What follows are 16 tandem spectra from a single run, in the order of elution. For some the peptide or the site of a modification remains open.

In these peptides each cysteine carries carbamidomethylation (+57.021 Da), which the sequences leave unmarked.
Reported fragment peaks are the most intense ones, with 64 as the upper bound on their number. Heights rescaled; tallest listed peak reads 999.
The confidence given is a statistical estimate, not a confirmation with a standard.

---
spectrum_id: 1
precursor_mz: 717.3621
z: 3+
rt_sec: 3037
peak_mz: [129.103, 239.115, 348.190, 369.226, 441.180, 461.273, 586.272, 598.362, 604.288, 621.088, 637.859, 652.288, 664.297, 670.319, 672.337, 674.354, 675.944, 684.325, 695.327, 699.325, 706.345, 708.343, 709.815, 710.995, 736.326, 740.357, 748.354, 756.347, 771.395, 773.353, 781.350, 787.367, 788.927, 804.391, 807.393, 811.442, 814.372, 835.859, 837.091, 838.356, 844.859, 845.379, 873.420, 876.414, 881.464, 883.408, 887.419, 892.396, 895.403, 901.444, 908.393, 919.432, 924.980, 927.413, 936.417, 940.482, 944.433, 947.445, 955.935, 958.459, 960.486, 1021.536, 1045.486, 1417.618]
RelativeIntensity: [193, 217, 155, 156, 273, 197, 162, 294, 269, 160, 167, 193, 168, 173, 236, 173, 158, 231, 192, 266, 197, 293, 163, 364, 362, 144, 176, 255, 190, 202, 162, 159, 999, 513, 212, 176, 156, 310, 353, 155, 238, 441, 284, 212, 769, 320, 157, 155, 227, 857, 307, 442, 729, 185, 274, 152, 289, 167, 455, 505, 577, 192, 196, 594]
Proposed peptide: NDASGQGSSAPRPGPTAPGPSLK at M+1
Confidence in the match: fairly high
Molecular formula: C89H145N29O33
Bonds covered: 6 of 22
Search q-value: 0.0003
Measured neutral mass: 2149.064 Da (M+1 peak)
Order not shown by the fragments: N1-D2, G5-Q6, G7-A10, P11-A17, P18-K23
Ions assigned: {"129.103": "y1-H2O+", "598.362": "y6+", "604.288": "b13-H2O++", "637.859": "y13++", "788.927": "y17++", "881.464": "y19++", "924.980": "y20++", "936.417": "b21-H2O++", "960.486": "y21++"}

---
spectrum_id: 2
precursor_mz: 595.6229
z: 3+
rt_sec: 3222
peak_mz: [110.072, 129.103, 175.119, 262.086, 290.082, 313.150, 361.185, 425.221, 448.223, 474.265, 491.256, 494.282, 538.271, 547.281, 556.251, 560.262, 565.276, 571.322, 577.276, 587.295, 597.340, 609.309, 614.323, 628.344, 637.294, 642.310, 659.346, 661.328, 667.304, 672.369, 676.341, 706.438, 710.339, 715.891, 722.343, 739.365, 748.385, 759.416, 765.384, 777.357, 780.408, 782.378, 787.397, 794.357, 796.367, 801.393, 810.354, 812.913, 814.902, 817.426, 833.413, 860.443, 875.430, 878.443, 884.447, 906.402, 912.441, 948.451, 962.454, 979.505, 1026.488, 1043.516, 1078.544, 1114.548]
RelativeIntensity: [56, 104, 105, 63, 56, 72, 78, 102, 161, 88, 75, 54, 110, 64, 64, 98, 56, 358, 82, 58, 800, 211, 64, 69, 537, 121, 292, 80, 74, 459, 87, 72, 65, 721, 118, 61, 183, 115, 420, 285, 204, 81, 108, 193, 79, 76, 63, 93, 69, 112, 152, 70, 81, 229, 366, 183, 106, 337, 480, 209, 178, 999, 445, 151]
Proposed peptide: CELM[Oxidation]RPPPDTPIGER at M+1
Confidence in the match: high
Molecular formula: C74H122N22O25S2
Bonds covered: 10 of 14
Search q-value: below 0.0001
Measured neutral mass: 1783.847 Da (M+1 peak)
Order not shown by the fragments: C1-E2, L3-R5, G13-E14
Ions assigned: {"175.119": "y1+", "262.086": "a2+", "290.082": "b2+", "361.185": "y3+", "474.265": "y4+", "491.256": "y9++", "571.322": "y5+", "672.369": "y6+", "787.397": "y7+", "796.367": "b14-H2O++", "884.447": "y8+", "1078.544": "y10+"}

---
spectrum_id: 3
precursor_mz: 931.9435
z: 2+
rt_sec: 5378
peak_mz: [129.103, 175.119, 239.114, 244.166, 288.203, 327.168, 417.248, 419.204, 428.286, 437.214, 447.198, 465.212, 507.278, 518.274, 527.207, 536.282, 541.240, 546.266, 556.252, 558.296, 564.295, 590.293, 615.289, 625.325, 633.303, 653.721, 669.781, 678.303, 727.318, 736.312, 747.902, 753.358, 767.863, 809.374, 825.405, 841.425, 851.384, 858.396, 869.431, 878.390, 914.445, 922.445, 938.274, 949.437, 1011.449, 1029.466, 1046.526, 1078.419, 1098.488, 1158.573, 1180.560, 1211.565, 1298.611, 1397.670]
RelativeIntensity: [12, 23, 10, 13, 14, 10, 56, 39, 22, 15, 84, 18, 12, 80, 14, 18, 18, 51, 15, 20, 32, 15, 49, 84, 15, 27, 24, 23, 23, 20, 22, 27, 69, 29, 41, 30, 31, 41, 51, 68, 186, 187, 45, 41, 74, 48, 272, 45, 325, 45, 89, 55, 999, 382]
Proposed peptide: EPTHVSISMQYGDELR at M+1
Confidence in the match: high
Molecular formula: C79H124N22O28S
Bonds covered: 9 of 15
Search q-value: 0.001
Measured neutral mass: 1861.872 Da (M+1 peak)
Order not shown by the fragments: E1-T3, M9-D13
Ions assigned: {"175.119": "y1+", "239.114": "TH internal", "288.203": "y2+", "417.248": "y3+", "437.214": "a4+", "447.198": "b4-H2O+", "465.212": "b4+", "541.240": "y9-NH3++", "546.266": "b5-H2O+", "633.303": "b6-H2O+", "767.863": "y13++", "809.374": "y14-H2O++", "858.396": "y15-NH3++", "922.445": "prec-H2O++", "1011.449": "y8+", "1098.488": "y9+", "1211.565": "y10+", "1298.611": "y11+", "1397.670": "y12+"}

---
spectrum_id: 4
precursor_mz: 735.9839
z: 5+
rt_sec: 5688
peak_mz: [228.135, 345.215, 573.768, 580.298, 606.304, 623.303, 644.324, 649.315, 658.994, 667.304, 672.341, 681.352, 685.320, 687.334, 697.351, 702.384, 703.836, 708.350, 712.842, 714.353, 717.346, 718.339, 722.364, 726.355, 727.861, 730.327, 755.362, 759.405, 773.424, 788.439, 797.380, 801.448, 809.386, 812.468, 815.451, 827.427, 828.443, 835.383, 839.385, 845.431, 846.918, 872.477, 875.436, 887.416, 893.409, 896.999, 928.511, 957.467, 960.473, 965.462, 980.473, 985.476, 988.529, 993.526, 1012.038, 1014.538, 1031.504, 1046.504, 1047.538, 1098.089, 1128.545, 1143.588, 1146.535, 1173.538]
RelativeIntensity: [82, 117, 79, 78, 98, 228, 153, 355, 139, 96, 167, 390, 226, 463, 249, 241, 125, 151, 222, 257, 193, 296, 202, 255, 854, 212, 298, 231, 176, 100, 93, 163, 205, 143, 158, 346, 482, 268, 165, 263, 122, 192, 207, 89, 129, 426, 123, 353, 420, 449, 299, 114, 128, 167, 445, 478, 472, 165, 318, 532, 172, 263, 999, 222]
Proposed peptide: TNATPAEAAPVGASGSVTATETQQQLEGSHVVLKPTK
Confidence in the match: low
Measured neutral mass: 3674.883 Da
Ions assigned: {"345.215": "y3+", "667.304": "b7-H2O+", "685.320": "b7+", "809.386": "b9-H2O+", "896.999": "y16++", "1012.038": "y18++", "1098.089": "y20++", "1143.588": "b35+++"}

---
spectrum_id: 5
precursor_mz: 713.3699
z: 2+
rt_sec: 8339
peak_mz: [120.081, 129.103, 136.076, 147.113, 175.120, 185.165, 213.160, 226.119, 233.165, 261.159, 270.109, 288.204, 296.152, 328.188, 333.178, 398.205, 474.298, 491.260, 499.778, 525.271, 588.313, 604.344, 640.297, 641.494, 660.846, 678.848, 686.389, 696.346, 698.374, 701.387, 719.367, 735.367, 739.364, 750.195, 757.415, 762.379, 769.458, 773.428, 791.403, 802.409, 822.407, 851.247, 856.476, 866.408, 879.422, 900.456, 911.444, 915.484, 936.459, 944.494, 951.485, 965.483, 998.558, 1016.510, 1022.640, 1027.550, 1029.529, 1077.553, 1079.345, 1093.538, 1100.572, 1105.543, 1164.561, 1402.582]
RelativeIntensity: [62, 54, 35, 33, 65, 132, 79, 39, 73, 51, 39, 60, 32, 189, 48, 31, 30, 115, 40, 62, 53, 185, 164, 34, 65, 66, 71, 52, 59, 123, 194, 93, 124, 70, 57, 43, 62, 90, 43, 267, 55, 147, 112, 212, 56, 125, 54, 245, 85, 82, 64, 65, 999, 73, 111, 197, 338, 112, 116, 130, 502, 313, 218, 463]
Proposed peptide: FLANLM[Oxidation]DLTTNR at M+1
Confidence in the match: high
Molecular formula: C61H101N17O20S
Bonds covered: 7 of 11
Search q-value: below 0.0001
Measured neutral mass: 1424.725 Da (M+1 peak)
Order not shown by the fragments: F1-L2, N4-L5, T9-N11
Ions assigned: {"120.081": "F immonium", "175.120": "y1+", "233.165": "a2+", "261.159": "b2+", "491.260": "y4+", "604.344": "y5+", "719.367": "y6+", "802.409": "y7-CH4SO+", "866.408": "y7+", "1093.538": "y9+", "1100.572": "y10-CH4SO+", "1164.561": "y10+"}

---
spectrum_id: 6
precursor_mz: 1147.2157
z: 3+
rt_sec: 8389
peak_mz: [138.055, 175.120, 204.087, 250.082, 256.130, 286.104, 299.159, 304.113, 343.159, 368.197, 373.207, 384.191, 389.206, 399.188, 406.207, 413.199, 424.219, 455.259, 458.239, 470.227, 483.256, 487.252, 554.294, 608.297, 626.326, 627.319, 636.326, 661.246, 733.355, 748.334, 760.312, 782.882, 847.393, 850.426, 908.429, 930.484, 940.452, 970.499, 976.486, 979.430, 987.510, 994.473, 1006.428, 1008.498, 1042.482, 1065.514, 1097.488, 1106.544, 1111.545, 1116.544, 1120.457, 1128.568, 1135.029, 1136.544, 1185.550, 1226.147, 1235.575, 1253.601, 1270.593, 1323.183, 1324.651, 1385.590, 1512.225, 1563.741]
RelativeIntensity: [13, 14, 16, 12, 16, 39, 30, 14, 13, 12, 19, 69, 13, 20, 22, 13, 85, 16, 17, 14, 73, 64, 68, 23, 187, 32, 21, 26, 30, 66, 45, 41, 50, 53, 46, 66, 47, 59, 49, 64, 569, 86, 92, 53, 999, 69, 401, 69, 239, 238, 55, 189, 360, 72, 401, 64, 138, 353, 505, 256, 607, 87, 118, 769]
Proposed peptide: ESSLPSAQVAVTGQPGDDEFVAHEGPETSEVLR at M+1
Confidence in the match: medium
Also possible: ESSLPSAQ[Deamidated]VAVTGQPGDDEFVAHEGPETSEVLR (very low)
Measured neutral mass: 3438.625 Da (M+1 peak)
Ions assigned (top candidate): {"175.120": "y1+", "256.130": "PSA internal", "286.104": "b3-H2O+", "304.113": "b3+", "384.191": "PSAQ internal", "399.188": "b4-H2O+", "483.256": "PSAQV internal", "554.294": "PSAQVA internal", "627.319": "y11++", "661.246": "PGDDEF internal", "850.426": "y15++", "930.484": "y8+", "970.499": "b10+", "987.510": "y9+", "1042.482": "y19++", "1097.488": "y20-H2O++", "1116.544": "y10+", "1135.029": "y21++", "1185.550": "y22++", "1253.601": "y11+", "1270.593": "y24++", "1324.651": "y12+"}

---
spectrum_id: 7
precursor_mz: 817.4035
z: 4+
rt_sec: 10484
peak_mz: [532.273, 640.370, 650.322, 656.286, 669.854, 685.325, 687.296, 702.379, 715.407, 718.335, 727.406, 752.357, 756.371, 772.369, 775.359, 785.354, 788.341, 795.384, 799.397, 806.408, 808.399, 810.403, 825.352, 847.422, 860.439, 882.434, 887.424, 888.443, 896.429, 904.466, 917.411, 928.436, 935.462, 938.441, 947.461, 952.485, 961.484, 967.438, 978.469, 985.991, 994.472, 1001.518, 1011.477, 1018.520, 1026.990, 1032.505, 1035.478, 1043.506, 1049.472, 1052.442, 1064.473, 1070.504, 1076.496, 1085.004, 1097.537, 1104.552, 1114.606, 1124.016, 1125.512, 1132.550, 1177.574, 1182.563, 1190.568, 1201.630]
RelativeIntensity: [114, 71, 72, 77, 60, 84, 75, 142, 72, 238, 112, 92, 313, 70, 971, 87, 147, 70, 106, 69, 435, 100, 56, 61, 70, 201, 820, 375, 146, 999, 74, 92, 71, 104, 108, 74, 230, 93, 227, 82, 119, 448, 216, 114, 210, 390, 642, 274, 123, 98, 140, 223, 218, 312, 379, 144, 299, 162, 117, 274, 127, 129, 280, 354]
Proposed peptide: VTSLM[Oxidation]HAMPIVTNEEEEHSLLLGGEVEER at M+1
Confidence in the match: fairly high
Molecular formula: C138H225N37O50S2
Bonds covered: 13 of 28
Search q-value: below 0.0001
Measured neutral mass: 3265.585 Da (M+1 peak)
Order not shown by the fragments: V1-H6, P9-I10, T12-E17, G24-E25, V26-R29
Ions assigned: {"532.273": "y4+", "669.854": "y12++", "685.325": "b6+", "718.335": "y6+", "756.371": "b7+", "775.359": "y7+", "887.424": "b8+", "888.443": "y8+", "1001.518": "y9+", "1026.990": "y18-NH3++", "1035.478": "y18++", "1076.496": "b19++", "1085.004": "y19++", "1097.537": "b10+", "1114.606": "y10+", "1124.016": "b20-H2O++", "1132.550": "y20-H2O++", "1201.630": "y11+"}

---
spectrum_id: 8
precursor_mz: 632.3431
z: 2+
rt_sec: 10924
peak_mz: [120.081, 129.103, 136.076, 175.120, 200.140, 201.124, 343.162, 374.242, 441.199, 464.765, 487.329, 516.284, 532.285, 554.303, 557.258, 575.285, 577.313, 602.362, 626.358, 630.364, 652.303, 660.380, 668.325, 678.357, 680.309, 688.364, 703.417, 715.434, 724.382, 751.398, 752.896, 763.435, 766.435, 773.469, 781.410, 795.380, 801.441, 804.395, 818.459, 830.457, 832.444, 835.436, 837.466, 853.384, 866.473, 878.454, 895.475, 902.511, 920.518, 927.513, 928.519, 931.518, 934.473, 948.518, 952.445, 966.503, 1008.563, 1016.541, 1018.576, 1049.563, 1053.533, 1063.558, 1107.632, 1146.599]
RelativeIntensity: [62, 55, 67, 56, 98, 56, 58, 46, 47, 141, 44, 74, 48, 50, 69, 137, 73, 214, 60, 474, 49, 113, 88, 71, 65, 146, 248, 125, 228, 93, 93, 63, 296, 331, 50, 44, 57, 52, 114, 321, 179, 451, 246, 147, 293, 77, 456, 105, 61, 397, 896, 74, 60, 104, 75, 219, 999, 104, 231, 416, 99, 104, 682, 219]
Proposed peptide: LSPELFAM[Oxidation]LAR
Confidence in the match: fairly high
Molecular formula: C57H94N14O16S
Bonds covered: 6 of 10
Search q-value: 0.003
Measured neutral mass: 1262.672 Da
Order not shown by the fragments: L1-S2, A7-A10
Ions assigned: {"120.081": "F immonium", "175.120": "y1+", "201.124": "b2+", "532.285": "y9++", "577.313": "y5+", "660.380": "y6-CH4SO+", "724.382": "y6+", "773.469": "y7-CH4SO+", "837.466": "y7+", "902.511": "y8-CH4SO+", "966.503": "y8+", "1063.558": "y9+"}

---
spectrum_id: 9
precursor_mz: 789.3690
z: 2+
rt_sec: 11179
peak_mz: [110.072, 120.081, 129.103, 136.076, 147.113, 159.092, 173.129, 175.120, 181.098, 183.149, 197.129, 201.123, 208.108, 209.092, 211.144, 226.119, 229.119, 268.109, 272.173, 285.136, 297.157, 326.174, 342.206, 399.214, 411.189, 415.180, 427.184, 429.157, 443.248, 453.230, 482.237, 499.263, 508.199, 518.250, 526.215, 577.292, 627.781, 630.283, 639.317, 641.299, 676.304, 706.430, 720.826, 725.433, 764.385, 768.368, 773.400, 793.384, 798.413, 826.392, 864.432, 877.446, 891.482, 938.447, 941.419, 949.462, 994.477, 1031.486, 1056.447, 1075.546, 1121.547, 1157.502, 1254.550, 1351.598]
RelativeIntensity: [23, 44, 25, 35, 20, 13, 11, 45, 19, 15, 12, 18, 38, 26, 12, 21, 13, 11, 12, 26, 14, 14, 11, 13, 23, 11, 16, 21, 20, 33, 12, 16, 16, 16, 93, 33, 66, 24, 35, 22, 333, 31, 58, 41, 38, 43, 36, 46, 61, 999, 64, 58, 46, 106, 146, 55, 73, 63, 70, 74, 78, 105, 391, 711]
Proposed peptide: QPPPTDDPFEMFR at M+1
Confidence in the match: fairly high
Molecular formula: C71H101N17O22S
Bonds covered: 8 of 12
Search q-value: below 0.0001
Measured neutral mass: 1576.723 Da (M+1 peak)
Order not shown by the fragments: Q1-P2, P8-E10, M11-F12
Ions assigned: {"120.081": "F immonium", "175.120": "y1+", "208.108": "b2-H2O+", "209.092": "b2-NH3+", "226.119": "b2+", "411.189": "PPTD internal", "453.230": "y3+", "526.215": "PPTDD internal", "627.781": "y10++", "676.304": "y11++", "826.392": "y6+", "941.419": "y7+", "1056.447": "y8+", "1157.502": "y9+", "1254.550": "y10+", "1351.598": "y11+"}

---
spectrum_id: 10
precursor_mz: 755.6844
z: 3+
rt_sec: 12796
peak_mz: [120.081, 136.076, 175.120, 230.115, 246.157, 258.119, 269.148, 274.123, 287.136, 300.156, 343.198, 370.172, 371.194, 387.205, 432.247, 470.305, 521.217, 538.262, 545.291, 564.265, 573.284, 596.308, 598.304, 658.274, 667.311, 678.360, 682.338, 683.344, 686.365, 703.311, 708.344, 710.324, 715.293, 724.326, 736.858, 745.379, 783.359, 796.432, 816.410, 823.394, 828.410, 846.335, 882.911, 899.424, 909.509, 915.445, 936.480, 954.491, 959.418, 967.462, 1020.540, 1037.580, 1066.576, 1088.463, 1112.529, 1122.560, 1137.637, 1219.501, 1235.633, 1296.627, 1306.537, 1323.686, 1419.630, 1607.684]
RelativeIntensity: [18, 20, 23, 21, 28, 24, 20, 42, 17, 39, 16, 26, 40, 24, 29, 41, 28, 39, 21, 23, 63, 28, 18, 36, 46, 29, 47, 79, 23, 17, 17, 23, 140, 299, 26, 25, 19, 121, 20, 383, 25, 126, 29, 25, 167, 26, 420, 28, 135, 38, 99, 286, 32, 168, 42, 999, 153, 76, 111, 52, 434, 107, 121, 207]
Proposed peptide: TQGTIGVGMLSMELMGHCDAR at M+1
Confidence in the match: high
Molecular formula: C91H154N28O31S4
Bonds covered: 14 of 20
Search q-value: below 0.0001
Measured neutral mass: 2264.031 Da (M+1 peak)
Order not shown by the fragments: T1-Q2, T4-V7, G8-M9, C18-D19
Ions assigned: {"175.120": "y1+", "230.115": "b2+", "246.157": "y2+", "287.136": "b3+", "370.172": "b4-H2O+", "521.217": "y4+", "658.274": "y5+", "710.324": "y12++", "715.293": "y6+", "846.335": "y7+", "959.418": "y8+", "1088.463": "y9+", "1219.501": "y10+", "1306.537": "y11+", "1419.630": "y12+", "1607.684": "y14+"}

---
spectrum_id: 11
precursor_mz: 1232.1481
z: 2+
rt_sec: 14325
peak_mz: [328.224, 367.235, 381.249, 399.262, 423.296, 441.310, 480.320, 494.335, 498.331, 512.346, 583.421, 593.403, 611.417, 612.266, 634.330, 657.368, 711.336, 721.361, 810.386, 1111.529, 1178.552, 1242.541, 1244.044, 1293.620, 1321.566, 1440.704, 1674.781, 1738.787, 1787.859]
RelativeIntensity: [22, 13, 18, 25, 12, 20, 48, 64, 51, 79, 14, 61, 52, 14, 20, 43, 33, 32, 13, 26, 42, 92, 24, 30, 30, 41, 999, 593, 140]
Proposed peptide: TIILAVIPANVDMSTSDALQM[Oxidation]SR at M+1
Confidence in the match: low
Also possible: TIILAVIPANVDM[Oxidation]STSDALQMSR at M+1 (low)
Measured neutral mass: 2462.282 Da (M+1 peak)
Ions assigned (top candidate): {"328.224": "b3+", "381.249": "AVIP internal", "423.296": "b4-H2O+", "441.310": "b4+", "494.335": "b5-H2O+", "512.346": "b5+", "583.421": "a6+", "593.403": "b6-H2O+", "611.417": "b6+", "657.368": "y6-CH4SO+", "721.361": "y6+", "1178.552": "y11-CH4SO+", "1242.541": "y11+", "1674.781": "y16-CH4SO+", "1738.787": "y16+", "1787.859": "y17-CH4SO+"}

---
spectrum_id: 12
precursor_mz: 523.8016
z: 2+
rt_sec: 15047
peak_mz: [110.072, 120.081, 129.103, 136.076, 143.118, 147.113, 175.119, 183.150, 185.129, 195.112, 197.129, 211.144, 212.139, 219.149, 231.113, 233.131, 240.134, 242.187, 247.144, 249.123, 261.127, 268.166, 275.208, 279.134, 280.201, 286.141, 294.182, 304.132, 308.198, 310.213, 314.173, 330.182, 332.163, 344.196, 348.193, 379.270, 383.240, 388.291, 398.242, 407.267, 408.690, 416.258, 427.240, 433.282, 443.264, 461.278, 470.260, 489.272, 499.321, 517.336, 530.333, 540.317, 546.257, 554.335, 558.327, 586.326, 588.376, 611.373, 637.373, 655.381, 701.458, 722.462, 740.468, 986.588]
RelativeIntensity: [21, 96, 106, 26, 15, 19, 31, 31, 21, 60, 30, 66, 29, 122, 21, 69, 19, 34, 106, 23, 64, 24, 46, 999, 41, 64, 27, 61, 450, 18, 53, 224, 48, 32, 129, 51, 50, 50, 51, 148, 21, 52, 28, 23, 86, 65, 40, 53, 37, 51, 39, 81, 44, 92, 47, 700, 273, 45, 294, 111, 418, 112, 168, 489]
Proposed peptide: VFTLPPLPY
Confidence in the match: high
Molecular formula: C54H79N9O12
Bonds covered: 6 of 8
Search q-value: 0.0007
Measured neutral mass: 1045.589 Da
Order not shown by the fragments: V1-F2, P8-Y9
Ions assigned: {"120.081": "F immonium", "136.076": "Y immonium", "183.150": "LP-CO internal", "195.112": "PP internal", "211.144": "LP internal", "219.149": "a2+", "231.113": "FT-H2O internal", "247.144": "b2+", "249.123": "FT internal", "279.134": "y2+", "308.198": "LPP internal", "330.182": "b3-H2O+", "348.193": "b3+", "433.282": "a4+", "443.264": "b4-H2O+", "461.278": "b4+", "489.272": "y4+", "530.333": "a5+", "540.317": "b5-H2O+", "558.327": "b5+", "586.326": "y5+", "637.373": "b6-H2O+", "655.381": "b6+"}

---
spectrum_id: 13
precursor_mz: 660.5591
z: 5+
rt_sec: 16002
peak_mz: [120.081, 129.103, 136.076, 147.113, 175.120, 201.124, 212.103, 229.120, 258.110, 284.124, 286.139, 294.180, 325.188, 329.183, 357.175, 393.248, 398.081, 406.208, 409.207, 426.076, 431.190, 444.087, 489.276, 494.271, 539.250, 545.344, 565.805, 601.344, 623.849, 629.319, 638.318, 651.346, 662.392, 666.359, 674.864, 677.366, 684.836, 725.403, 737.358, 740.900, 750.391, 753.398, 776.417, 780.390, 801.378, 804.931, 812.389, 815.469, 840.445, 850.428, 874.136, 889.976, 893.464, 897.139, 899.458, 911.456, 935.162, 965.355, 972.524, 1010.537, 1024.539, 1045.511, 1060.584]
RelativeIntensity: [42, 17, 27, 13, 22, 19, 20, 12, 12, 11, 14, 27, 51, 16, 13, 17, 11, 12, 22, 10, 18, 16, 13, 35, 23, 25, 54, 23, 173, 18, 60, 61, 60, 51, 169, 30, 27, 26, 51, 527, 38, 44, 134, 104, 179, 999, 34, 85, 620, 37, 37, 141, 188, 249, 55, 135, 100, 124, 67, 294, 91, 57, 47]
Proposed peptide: ATPNLIAIRPADGTEVAGAYAVW[Dioxidation]LRDELKR
Confidence in the match: very low
Measured neutral mass: 3297.759 Da
Ions assigned: {"136.076": "Y immonium", "175.120": "y1+", "201.124": "EV-CO internal", "212.103": "PN internal", "229.120": "EV internal", "284.124": "PAD internal", "325.188": "PNL internal", "357.175": "EVAG internal", "494.271": "y11+++", "545.344": "y4+", "565.805": "y8-NH3++", "623.849": "y9++", "740.900": "y11++", "776.417": "y12++", "804.931": "y13++", "840.445": "y14++", "889.976": "y15++", "897.139": "y24+++", "972.524": "y26+++", "1010.537": "y27+++", "1024.539": "y18-H2O++"}

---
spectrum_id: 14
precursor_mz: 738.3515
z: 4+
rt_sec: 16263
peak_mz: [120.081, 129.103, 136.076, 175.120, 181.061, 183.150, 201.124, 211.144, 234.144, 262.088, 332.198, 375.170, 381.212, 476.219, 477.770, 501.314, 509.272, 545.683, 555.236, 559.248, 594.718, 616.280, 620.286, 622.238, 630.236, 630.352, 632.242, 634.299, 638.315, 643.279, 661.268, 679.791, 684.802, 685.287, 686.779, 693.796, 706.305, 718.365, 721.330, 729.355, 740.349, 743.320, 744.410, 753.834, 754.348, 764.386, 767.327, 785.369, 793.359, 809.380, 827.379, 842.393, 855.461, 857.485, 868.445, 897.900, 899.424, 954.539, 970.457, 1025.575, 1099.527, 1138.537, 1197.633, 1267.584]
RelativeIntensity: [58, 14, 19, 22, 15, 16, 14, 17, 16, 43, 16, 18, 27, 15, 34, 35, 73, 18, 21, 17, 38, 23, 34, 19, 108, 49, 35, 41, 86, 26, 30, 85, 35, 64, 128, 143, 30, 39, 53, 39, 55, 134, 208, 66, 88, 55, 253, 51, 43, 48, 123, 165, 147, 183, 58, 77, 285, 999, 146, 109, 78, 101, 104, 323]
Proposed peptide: FM[Oxidation]THDKDFGYGAFFIMAPLNEQVVR at M+1
Confidence in the match: fairly high
Molecular formula: C136H197N33O37S2
Bonds covered: 9 of 24
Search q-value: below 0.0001
Measured neutral mass: 2949.377 Da (M+1 peak)
Order not shown by the fragments: F1-A12, F14-M16, Q22-V24
Ions assigned: {"120.081": "F immonium", "136.076": "Y immonium", "175.120": "y1+", "183.150": "PL-CO internal", "211.144": "PL internal", "477.770": "y8++", "501.314": "y4+", "630.236": "b5-H2O+", "630.352": "y5+", "685.287": "b12-NH3++", "693.796": "b12++", "744.410": "y6+", "767.327": "b13++", "857.485": "y7+", "954.539": "y8+", "1025.575": "y9+"}

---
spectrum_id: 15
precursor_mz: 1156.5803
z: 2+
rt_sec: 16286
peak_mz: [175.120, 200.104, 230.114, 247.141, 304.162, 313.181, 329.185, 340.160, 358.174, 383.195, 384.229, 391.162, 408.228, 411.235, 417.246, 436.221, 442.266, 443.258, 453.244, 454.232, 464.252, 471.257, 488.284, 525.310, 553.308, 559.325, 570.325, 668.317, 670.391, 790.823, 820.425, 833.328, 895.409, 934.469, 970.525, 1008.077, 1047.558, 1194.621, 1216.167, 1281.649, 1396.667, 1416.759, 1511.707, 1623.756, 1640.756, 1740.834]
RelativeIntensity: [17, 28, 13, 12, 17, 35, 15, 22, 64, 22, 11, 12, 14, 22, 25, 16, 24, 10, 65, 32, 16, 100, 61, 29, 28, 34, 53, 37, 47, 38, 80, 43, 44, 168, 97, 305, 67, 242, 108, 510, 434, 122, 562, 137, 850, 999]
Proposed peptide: SAAQLVVEDDSFLNNFAAIER at M+3
Confidence in the match: high
Molecular formula: C101H157N27O35
Bonds covered: 17 of 20
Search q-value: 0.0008
Measured neutral mass: 2311.146 Da (M+3 peak)
Order not shown by the fragments: S1-A3, N15-F16
Ions assigned: {"175.120": "y1+", "200.104": "AQ internal", "230.114": "b3+", "304.162": "y2+", "340.160": "b4-H2O+", "358.174": "b4+", "417.246": "y3+", "453.244": "b5-H2O+", "454.232": "b5-NH3+", "471.257": "b5+", "488.284": "y4+", "553.308": "b6-NH3+", "559.325": "y5+", "570.325": "b6+", "820.425": "y7+", "934.469": "y8+", "1047.558": "y9+", "1194.621": "y10+", "1281.649": "y11+", "1396.667": "y12+", "1511.707": "y13+", "1623.756": "y14-NH3+", "1640.756": "y14+"}

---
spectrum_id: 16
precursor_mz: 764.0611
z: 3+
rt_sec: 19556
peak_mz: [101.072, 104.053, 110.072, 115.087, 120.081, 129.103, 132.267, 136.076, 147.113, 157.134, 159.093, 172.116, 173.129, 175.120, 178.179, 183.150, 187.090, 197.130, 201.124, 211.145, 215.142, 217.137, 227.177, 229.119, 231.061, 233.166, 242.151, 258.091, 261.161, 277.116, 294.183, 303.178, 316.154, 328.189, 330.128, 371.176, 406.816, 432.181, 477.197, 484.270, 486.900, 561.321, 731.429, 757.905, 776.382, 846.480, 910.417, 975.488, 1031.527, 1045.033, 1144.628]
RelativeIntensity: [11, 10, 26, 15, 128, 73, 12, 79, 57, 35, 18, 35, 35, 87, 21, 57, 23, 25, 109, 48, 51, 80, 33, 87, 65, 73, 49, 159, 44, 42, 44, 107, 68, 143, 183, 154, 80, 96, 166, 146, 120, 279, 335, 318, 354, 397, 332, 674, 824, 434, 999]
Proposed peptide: DDVFLSVPCILGQN[Deamidated]GISDLVK
Confidence in the match: fairly high
Molecular formula: C101H164N24O34S
Bonds covered: 9 of 20
Measured neutral mass: 2289.161 Da
Order not shown by the fragments: L5-V7, P8-I10, G12-N14, G15-I16, S17-V20
Ions assigned: {"101.072": "Q immonium", "120.081": "F immonium", "129.103": "y1-H2O+", "147.113": "y1+", "173.129": "LS-CO internal", "197.130": "VP internal", "201.124": "LS internal", "227.177": "IL internal", "229.119": "DL internal", "231.061": "b2+", "233.166": "FL-CO internal", "258.091": "PC internal", "261.161": "FL internal", "328.189": "DLV internal", "330.128": "b3+", "371.176": "PCI internal", "477.197": "b4+", "561.321": "y5+", "731.429": "y7+", "757.905": "y14++", "776.382": "b7+", "1031.527": "y10+", "1144.628": "y11+"}

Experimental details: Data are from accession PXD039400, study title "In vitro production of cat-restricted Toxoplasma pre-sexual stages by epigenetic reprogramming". The study covers Homo sapiens and Toxoplasma gondii RH. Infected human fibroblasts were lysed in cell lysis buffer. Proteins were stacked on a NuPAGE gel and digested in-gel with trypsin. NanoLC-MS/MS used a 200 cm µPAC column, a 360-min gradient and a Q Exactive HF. The peptides result from digestion with trypsin. Spectra were acquired on Q Exactive HF.